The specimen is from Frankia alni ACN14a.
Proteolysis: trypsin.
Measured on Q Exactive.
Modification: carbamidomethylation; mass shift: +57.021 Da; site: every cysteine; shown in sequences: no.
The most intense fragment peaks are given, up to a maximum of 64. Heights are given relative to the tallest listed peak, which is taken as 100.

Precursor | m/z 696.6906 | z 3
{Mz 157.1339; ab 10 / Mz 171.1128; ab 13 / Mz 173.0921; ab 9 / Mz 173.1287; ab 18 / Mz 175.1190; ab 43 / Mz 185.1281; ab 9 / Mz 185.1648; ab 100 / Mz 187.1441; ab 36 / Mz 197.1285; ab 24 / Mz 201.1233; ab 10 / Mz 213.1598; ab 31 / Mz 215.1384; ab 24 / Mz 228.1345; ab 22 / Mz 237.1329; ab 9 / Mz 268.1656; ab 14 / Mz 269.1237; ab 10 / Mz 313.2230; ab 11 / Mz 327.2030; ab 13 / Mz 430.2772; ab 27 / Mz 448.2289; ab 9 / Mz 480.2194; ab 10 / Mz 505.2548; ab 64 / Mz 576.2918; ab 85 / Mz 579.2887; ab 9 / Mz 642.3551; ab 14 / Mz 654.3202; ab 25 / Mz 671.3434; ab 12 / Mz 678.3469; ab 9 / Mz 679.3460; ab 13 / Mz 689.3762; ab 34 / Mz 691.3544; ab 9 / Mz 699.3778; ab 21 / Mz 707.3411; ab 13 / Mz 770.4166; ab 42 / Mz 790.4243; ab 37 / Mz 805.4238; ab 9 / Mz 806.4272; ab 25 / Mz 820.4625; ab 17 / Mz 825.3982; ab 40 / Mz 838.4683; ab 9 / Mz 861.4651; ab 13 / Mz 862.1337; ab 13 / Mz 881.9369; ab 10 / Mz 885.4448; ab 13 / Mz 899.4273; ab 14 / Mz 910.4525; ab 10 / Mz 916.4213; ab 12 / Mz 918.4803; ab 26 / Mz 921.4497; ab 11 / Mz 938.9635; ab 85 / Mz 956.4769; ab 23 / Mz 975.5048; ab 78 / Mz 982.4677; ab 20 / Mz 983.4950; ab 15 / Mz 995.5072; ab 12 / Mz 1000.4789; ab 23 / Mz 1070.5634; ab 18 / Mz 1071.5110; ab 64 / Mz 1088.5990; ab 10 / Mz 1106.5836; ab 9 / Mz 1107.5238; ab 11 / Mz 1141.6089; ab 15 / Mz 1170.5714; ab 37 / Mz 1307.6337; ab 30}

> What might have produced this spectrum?
LKAEDGGPMTIGGATLAGAAMR - 0.99

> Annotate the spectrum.
175.1190 -> y1, 448.2289 -> y4, 505.2548 -> y5, 576.2918 -> y6, 689.3762 -> y7, 790.4243 -> y8, 861.4651 -> y9, 918.4803 -> y10, 975.5048 -> y11, 1088.5990 -> y12, 313.2230 -> b3, 671.3434 -> b7, 899.4273 -> b9, 1000.4789 -> b10, 1170.5714 -> b12, 982.4677 -> b10-H2O, 228.1345 -> internal-IGG